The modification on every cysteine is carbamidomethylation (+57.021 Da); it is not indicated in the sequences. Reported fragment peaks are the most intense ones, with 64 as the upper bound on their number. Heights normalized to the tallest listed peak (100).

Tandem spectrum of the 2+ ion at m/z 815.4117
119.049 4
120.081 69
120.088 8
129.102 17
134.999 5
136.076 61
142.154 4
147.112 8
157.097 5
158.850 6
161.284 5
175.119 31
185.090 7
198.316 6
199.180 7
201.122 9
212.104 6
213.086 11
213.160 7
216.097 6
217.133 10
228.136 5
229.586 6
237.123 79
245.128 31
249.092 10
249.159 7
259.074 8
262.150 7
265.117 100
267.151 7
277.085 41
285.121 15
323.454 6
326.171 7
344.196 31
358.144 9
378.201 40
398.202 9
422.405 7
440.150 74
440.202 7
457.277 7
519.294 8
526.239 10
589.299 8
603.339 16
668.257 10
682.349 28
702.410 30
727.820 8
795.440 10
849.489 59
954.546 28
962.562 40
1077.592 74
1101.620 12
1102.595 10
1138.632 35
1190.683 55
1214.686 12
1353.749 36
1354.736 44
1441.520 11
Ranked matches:
  M(ox)EYLDLFVSEVLR: near certain, 99%
Modified residues: oxidation on M1
Calculated monoisotopic mass: 1628.8120 Da
Precursor error: -1.9 ppm
Share of listed intensity explained: 47%
Backbone bonds with an ion: 8 of 12
Peak assignments: imm(F) = 120.081; imm(Y) = 136.076; y1 = 175.119; b2-CH4SO = 213.086; internal-VL = 213.160; a2 = 249.092; b2-H2O = 259.074; b2 = 277.085; b3 = 440.150; y5 = 603.339; b5 = 668.257; y6 = 702.410; y7 = 849.489; y8 = 962.562; y9 = 1077.592; y10 = 1190.683; y11 = 1353.749

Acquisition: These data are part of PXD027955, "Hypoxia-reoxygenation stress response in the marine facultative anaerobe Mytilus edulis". Sample origin: Mytilus edulis. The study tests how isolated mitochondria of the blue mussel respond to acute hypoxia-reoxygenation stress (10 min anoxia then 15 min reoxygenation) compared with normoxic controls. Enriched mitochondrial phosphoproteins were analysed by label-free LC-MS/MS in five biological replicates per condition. Recorded for this sample: material: digestive gland mitochondria; extract: phosphoprotein enrichment; treatment: normoxic control. Protease for the digest: trypsin. The instrument in this experiment was Q Exactive.